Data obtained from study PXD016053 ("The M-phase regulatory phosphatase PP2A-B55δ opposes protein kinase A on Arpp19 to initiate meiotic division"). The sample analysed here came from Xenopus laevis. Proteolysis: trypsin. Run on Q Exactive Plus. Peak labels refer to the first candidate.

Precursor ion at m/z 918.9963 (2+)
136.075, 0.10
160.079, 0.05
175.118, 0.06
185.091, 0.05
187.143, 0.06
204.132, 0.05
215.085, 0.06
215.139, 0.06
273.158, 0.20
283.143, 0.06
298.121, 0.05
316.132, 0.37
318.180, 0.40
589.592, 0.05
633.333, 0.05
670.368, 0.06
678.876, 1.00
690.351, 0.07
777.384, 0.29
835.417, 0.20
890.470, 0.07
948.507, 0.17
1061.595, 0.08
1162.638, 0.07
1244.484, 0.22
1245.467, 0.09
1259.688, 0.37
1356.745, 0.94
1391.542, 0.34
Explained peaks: imm Y (136.08), y1 (175.12), internal TL-CO (187.14), internal TL (215.14), b3 (318.18), y13-NH3 2+ (670.37), y13 2+ (678.88), y8 (835.42), y9 (948.51), y10 (1061.60), y11 (1162.64), b12 (1259.69), y13 (1356.75)
What it could be: {"GLFYPPTLITGVNTTSR": "very high"}
PTMs: none | Formula: C84H133N21O25 | Precursor mass error: -0.1 ppm | Share of listed intensity explained: 63% | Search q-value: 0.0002 | Order not fixed by the main ion series: G1-F3, T10-V12, N13-S16